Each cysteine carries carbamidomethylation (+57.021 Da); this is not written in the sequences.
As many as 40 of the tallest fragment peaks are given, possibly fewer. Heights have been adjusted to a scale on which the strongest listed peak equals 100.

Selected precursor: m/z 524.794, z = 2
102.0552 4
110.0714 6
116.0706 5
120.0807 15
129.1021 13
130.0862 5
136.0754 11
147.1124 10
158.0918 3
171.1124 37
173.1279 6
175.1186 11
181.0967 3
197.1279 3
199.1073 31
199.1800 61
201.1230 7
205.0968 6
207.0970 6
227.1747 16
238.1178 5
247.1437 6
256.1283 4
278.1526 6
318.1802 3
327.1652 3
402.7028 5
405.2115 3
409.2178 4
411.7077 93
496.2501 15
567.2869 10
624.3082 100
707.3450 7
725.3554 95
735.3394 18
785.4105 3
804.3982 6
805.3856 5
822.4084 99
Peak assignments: 120.0807 [imm F], 158.0918 [y1-NH3], 171.1124 [int(PT-CO)], 175.1186 [y1], 181.0967 [int(PT-H2O)], 199.1073 [int(PT)], 199.1800 [a2], 227.1747 [b2], 238.1178 [int(PTG-H2O)], 256.1283 [int(PTG)], 327.1652 [int(PTGA)], 402.7028 [y8-H2O++], 409.2178 [y3], 411.7077 [y8++], 496.2501 [y4], 567.2869 [y5], 624.3082 [y6], 707.3450 [y7-H2O], 725.3554 [y7], 804.3982 [y8-H2O], 805.3856 [y8-NH3], 822.4084 [y8]
Hits:
- LLPTGASSFR [near certain]
PTMs: none
Calculated monoisotopic mass: 1047.5713 Da
Cleavages seen: 7 of 9
Protein: Enolase (LOC116297526, A0A6P8I1G4)
Observed mass: 1047.573 Da
Order taken from the database: S8-F9

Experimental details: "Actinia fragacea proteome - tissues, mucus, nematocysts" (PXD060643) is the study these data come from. Derived from Actinia fragacea. Recorded for this sample: extract: SDT buffer protein extract, trypsin digest. Digestion of the proteins employed trypsin. What were the spectra measured on? Q Exactive HF.